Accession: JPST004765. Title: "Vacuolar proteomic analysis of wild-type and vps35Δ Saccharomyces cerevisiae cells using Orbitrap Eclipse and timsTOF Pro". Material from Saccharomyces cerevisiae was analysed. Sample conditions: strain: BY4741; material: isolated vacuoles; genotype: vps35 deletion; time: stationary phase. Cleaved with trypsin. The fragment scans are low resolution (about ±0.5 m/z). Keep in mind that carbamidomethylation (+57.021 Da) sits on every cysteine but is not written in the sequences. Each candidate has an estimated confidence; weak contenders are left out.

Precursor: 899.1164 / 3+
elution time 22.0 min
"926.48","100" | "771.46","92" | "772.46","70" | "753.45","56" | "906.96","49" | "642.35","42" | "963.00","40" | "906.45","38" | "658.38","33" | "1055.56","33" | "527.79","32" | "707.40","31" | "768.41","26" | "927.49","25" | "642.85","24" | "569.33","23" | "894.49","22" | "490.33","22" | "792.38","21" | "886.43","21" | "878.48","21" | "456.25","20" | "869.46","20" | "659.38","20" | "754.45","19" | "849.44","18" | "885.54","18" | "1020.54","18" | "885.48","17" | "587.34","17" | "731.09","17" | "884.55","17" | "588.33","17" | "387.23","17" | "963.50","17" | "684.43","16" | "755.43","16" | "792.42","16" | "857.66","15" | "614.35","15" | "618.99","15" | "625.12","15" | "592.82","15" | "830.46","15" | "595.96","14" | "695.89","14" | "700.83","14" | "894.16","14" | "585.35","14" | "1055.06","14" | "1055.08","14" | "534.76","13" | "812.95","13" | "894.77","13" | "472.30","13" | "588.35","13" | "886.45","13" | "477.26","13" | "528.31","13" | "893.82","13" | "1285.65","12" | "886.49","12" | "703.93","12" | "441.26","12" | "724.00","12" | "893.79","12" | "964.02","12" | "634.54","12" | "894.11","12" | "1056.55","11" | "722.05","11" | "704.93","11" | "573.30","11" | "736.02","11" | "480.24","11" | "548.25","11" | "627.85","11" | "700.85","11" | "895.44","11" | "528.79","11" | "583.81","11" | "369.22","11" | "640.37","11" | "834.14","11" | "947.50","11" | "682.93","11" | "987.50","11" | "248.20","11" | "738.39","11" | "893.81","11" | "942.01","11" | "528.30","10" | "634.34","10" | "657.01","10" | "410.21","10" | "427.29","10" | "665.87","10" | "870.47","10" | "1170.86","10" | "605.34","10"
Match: SIADSIALLDNGEITQQGTYDEITK
How sure: near certain
Modifications: none
Molecular formula: C115H187N29O45
Precursor error: +1.4 ppm
Matched intensity: 40%
Bond coverage: 13 of 24
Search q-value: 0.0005
Organism: Saccharomyces cerevisiae
Marked peaks: [(248.20, "y2"), (369.22, "b4-H2O"), (387.23, "b4"), (456.25, "b5-H2O"), (472.30, "y4-H2O"), (490.33, "y4"), (527.79, "y9 2+"), (569.33, "b6-H2O"), (587.34, "b6"), (605.34, "y5"), (640.37, "b7-H2O"), (642.35, "y11 2+"), (658.38, "b7"), (753.45, "b8-H2O"), (754.45, "b8-H2O M+1"), (768.41, "y6"), (771.46, "b8"), (869.46, "y7"), (870.47, "y7 M+1"), (884.55, "b9"), (885.54, "b17 2+"), (906.45, "y16 2+"), (926.48, "y8"), (927.49, "y8 M+1"), (963.00, "y17 2+"), (1055.06, "y19 2+")]